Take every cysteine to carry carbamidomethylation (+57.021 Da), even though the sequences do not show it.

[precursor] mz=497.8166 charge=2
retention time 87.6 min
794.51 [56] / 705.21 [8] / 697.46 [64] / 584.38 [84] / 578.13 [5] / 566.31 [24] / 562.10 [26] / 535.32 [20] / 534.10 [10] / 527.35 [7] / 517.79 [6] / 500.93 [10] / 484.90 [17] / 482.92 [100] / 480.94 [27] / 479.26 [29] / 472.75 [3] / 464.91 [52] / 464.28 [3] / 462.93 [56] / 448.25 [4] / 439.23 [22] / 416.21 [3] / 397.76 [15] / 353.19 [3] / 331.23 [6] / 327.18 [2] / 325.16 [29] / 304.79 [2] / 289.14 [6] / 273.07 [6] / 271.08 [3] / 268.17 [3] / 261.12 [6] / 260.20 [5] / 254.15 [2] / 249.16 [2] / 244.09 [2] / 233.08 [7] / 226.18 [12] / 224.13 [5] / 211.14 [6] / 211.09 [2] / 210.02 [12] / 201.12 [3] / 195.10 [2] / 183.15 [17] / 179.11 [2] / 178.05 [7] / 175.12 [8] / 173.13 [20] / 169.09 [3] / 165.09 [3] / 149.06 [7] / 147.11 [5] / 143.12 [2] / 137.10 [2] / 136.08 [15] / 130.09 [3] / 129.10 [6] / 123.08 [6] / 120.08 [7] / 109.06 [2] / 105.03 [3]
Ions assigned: {"y6": 584.38, "y7": 697.46, "y8": 794.51, "internal-PLGPVA": 535.32, "a2": 173.13, "y8(2+)": 397.76, "y5": 527.35, "y1-H2O": 129.10, "y3": 331.23, "y1": 147.11, "y2": 260.20, "internal-PLG": 268.17, "b2": 201.12, "y1-NH3": 130.09, "internal-GPV": 254.15}
Hits: {"SIPLGPVALK": 0.99}
PTMs: none
Elemental formula: C47H83N11O12
Calculated monoisotopic mass: 993.6223 Da
Bonds covered: 7 of 9
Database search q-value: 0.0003
Taxon: Chlamydomonas reinhardtii
Neutral mass: 993.619 Da
Residues the ladder does not order: S1-I2, P6-V7

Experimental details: The analysed material came from Chlamydomonas reinhardtii. Proteins were subjected to digestion with trypsin. Instrument | Q Exactive HF.